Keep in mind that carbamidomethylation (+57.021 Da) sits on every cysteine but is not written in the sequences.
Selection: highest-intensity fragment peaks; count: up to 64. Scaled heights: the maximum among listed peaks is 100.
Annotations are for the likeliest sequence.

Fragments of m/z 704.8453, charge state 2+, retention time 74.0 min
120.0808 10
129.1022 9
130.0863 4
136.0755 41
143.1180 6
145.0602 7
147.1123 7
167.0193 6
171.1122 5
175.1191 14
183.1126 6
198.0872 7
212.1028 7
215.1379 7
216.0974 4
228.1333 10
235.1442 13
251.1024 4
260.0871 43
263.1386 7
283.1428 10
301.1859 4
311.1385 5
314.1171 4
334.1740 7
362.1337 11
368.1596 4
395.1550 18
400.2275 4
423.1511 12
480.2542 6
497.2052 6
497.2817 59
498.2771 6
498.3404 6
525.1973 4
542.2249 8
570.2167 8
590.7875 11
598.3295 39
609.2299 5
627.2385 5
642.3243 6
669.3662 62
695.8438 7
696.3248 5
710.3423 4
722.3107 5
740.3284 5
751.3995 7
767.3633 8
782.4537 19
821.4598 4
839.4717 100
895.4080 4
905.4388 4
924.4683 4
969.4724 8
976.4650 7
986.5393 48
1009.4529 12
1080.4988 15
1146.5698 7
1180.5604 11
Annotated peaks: {"y(9)": 839.4717, "y(7)": 669.3662, "y(5)": 497.2817, "y(10)": 986.5393, "b(3)": 260.0871, "imm Y": 136.0755, "y(6)": 598.3295, "y(8)": 782.4537, "a(4)": 395.1550, "y(1)": 175.1191, "b(4)": 423.1511, "b(10)": 1009.4529, "int YF-CO": 283.1428, "imm F": 120.0808, "a(5)": 542.2249, "b(5)": 570.2167, "b(2)": 145.0602, "precursor-H2O^2": 695.8438, "y(5)-NH3": 480.2542, "int GL-CO": 143.1180, "precursor-NH3^2": 696.3248, "b(7)": 740.3284, "b(6)": 627.2385, "int YF": 311.1385, "b(7)-H2O": 722.3107, "b(6)-H2O": 609.2299, "int GL": 171.1122, "y(4)": 400.2275, "y(9)-H2O": 821.4598, "int YFG": 368.1596}
Candidates, best first:
#1 SGDYFGLATPGPAR, 99%
Chemical formula: C63H93N17O20; Mass error: -1.6 ppm; Matched intensity: 71%; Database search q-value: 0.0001

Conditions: The origin of the sample is Marchantia polymorpha. Recorded for this sample: run type: fraction series; material: thallus with rhizoids; pooled conditions: Tak-1, Tak-2, Mpfer-1, Mpmri-1; extract: strong cation exchange fractionation; fraction: SCX fraction 6. Digestion protease: trypsin. Peptides were fragmented with HCD and the spectra were recorded on Q Exactive Plus.